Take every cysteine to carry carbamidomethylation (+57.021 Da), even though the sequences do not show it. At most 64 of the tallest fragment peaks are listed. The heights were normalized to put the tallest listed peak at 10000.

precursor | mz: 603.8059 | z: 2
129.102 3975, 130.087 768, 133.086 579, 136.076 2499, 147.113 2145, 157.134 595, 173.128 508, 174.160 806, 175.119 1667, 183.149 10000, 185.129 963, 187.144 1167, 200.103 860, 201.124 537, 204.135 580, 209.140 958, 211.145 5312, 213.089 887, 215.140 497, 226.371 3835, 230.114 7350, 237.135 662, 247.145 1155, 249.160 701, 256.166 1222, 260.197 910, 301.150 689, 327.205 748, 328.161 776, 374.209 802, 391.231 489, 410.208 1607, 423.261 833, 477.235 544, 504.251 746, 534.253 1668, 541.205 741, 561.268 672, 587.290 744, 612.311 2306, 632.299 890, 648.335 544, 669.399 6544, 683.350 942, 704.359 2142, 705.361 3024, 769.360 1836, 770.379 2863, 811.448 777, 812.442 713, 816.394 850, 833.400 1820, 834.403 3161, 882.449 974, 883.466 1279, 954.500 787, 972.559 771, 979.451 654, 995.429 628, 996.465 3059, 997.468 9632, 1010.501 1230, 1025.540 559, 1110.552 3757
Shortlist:
#1 PLYEGLGSGGEK | 99%
PTMs: none
Calculated monoisotopic mass: 1205.5928 Da
Mass error: +3.7 ppm
Explained intensity: 30%
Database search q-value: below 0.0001
What each peak is: 147.113 = y1; 477.235 = y5; 534.253 = y6; 704.359 = y8; 833.400 = y9; 996.465 = y10; 211.145 = b2; 374.209 = b3; 129.102 = y1-H2O; 130.087 = y1-NH3; 183.149 = a2; 136.076 = imm Y

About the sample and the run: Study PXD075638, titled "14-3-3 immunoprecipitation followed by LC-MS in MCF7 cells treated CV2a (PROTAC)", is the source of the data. The biological source of the sample is Homo sapiens. Recorded for this sample: strain: MCF7; material: cells; extract: pan-14-3-3 immunoprecipitation. Digestion protease: trypsin. MS2 spectra: HCD, acquired on Orbitrap Exploris 480.